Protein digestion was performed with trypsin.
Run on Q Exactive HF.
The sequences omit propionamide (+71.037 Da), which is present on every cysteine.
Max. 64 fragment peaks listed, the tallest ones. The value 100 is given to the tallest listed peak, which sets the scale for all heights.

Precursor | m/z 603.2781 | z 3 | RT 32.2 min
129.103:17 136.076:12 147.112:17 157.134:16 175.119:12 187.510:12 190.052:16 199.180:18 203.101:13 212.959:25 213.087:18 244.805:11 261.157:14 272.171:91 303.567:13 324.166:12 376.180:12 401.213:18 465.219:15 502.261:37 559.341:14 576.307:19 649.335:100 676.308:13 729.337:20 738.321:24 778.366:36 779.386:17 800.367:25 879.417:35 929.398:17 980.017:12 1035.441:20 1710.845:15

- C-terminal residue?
  R (arginine).

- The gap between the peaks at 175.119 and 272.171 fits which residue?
  A difference of 97.052 is observed; it matches proline (P), residue mass 97.053.

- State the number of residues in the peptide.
  A total of 16 residues.

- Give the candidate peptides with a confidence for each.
  VSHQGYGAETEFTEPR (prob. 99%)

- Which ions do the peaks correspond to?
  175.12  y1
272.17  y2
401.21  y3
502.26  y4
649.34  y5
778.37  y6
879.42  y7
324.17  b3
729.34  b7
800.37  b8
929.40  b9
136.08  immonium Y